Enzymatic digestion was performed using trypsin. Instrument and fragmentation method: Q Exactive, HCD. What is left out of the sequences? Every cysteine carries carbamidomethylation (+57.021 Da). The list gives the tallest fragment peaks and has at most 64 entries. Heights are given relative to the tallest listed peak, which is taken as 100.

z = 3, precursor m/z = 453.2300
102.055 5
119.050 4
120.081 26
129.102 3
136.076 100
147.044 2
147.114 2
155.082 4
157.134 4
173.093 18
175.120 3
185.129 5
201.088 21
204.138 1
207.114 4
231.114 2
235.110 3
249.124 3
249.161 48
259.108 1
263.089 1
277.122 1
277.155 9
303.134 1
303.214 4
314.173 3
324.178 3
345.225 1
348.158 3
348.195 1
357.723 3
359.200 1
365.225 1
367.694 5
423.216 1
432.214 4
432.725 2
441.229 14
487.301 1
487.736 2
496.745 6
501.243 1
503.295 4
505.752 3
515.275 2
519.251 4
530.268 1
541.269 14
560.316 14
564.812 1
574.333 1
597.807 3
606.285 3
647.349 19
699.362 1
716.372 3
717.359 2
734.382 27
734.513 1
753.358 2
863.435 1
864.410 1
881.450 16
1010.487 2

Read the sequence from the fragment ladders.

Converting the precursor at m/z 453.2300 (3+) to neutral mass gives 1356.668 Da.

y fragments, read from the C-terminus, starting with one water and one proton (19.018):
y1 147.114: +128.096 = K
y2 303.214: +156.100 = R
y4 503.295: +200.081 = a gap consistent with A + E
y5 560.316: +57.021 = G
y6 647.349: +87.033 = S
y7 734.382: +87.033 = S
y8 881.450: +147.068 = F
y9 1010.487: +129.037 = E
From the last y ion to the whole peptide (MH+): 347.19 = a stretch of undetermined residues

The b-ion series, read from the N-terminus, with a start of 1.007 (one proton):
b2 277.155: +276.148 = a gap consistent with L/I + Y
b3 348.195: +71.040 = A

These steps get as far as [276.148 Da]AEFSSG[200.081 Da]RK, leaving the gaps open.

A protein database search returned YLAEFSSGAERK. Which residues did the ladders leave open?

276.148 Da is YL, whose residues add up to 276.147.
200.081 Da is AE, whose residues add up to 200.080.
Whole peptide: calculated 1356.667 Da, measured 1356.668.

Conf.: 99%
Peak annotations:
* 102.055 = imm. E
* 120.081 = imm. F
* 129.102 = y1-H2O
* 136.076 = imm. Y
* 147.114 = y1
* 157.134 = internal LA-CO
* 173.093 = internal AE-CO
* 185.129 = internal LA
* 201.088 = internal AE
* 207.114 = internal FS-CO
* 235.110 = internal FS
* 249.161 = a2
* 277.155 = b2
* 303.214 = y2
* 314.173 = internal LAE
* 324.178 = y6 2+
* 348.158 = internal AEF
* 348.195 = b3
* 367.694 = y7 2+
* 441.229 = y8 2+
* 496.745 = y9-H2O 2+
* 503.295 = y4
* 505.752 = y9 2+
* 541.269 = y10 2+
* 560.316 = y5
* 597.807 = y11 2+
* 606.285 = b11 2+
* 647.349 = y6
* 716.372 = y7-H2O
* 717.359 = y7-NH3
* 734.382 = y7
* 863.435 = y8-H2O
* 881.450 = y8
* 1010.487 = y9